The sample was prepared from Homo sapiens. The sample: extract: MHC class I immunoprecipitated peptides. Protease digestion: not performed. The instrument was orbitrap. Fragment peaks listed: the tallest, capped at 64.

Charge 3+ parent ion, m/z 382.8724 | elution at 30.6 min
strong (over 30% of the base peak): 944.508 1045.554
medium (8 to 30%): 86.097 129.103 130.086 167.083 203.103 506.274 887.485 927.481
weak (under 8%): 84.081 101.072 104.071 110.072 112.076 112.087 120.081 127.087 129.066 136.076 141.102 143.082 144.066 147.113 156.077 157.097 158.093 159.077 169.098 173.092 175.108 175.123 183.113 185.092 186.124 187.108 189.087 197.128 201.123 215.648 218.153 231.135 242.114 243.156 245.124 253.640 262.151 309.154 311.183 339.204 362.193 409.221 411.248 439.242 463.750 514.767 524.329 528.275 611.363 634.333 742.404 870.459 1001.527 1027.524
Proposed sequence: TTGPRQPFSR
Confidence: confident
PTMs: none | Matched intensity: 59% | Bonds covered: 7 of 9 | Source protein: Centrosomal protein of 170 kDa protein B (CEP170B, Q9Y4F5) | Residues: 1227-1236 | Measured neutral mass: 1145.595 Da | Order not fixed by the main ion series: P4-R5, S9-R10
Identified fragments: 101.07 immonium Q | 112.09 immonium R-NH3 | 120.08 immonium F | 158.09 y1-NH3+ | 159.08 TG internal | 175.11 a2+ | 185.09 b2-H2O+ | 203.10 b2+ | 242.11 b3-H2O+ | 245.12 y2-NH3+ | 253.64 y4++ | 262.15 y2+ | 309.15 y5-NH3++ | 311.18 GPR internal | 409.22 y3+ | 439.24 GPRQ internal | 463.75 y8-H2O++ | 506.27 y4+ | 514.77 y9-NH3++ | 634.33 y5+ | 870.46 y7-NH3+ | 887.49 y7+ | 927.48 y8-NH3+ | 944.51 y8+ | 1045.55 y9+